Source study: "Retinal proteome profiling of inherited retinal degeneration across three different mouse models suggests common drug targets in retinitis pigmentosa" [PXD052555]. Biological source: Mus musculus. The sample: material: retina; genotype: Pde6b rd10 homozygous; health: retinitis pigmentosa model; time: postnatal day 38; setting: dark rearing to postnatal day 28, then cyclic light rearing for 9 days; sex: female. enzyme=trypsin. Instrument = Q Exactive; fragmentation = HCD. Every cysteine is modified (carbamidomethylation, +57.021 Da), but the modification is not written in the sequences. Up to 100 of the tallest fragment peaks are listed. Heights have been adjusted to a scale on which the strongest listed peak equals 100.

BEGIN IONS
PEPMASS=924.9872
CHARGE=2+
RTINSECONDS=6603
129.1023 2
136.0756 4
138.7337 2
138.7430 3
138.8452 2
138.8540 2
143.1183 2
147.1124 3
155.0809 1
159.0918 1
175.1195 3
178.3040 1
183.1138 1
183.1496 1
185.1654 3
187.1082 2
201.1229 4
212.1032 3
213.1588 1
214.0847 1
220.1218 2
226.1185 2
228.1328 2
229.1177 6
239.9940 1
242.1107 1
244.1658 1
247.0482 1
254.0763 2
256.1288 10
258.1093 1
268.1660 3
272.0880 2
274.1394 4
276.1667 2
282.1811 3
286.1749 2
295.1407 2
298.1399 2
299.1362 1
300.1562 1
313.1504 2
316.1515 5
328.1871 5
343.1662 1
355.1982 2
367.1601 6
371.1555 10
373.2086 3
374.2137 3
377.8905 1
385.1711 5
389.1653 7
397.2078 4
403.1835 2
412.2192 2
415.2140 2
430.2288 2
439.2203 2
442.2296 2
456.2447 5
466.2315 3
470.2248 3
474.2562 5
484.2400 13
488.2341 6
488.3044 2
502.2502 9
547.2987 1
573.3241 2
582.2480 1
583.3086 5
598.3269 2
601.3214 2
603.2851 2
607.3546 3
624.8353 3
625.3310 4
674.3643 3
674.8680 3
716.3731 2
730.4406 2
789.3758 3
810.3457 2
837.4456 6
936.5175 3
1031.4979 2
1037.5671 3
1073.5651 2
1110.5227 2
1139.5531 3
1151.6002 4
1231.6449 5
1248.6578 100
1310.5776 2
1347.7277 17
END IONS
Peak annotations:
- y1+ +R, 175.1195
- y2+ +T, 276.1667
- y5+ +FAI, 607.3546
- y7+ +TE, 837.4456
- y8+ +V, 936.5175
- y9+ +T, 1037.5671
- y10+ +N, 1151.6002
- y11+ +P, 1248.6578
- y11++, 624.8353
- y12+ +V, 1347.7277
- y12++, 674.3643
- b2+ +LD, 229.1177
- b3+ +S, 316.1515
- b4+ +S, 403.1835
- b5+ +V, 502.2502
- b6+ +V, 601.3214
- y11-NH3+, 1231.6449
- b3-H2O+, 298.1399
- b4-H2O+, 385.1711
- b5-H2O+, 484.2400
- b6-H2O+, 583.3086
- a2+, 201.1229
- a5+, 474.2562
- a6+, 573.3241
- internal SV, 187.1082
- internal PN, 212.1032
- internal SSV-H2O, 256.1288
- internal SVV-H2O, 268.1660
- internal SSV, 274.1394
- internal SVV, 286.1749
- internal PNT-H2O, 295.1407
- internal PNT, 313.1504
- internal SSVV, 373.2086
- internal DSSV, 389.1653
- internal VPNT, 412.2192
- y11++ 13C, 625.3310
- y12++ 13C, 674.8680
Sequences that fit: {"LDSSVVPNTVTEFAITR": "secure, 99%"}
Elemental formula: C81H133N21O28; Theoretical neutral mass: 1847.9629 Da; Explained intensity: 65%; Bond coverage: 12 of 16; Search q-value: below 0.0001; Protein: Tenascin-R (Tnr, Q8BYI9); Residues: 906-922; Taxon: Mus musculus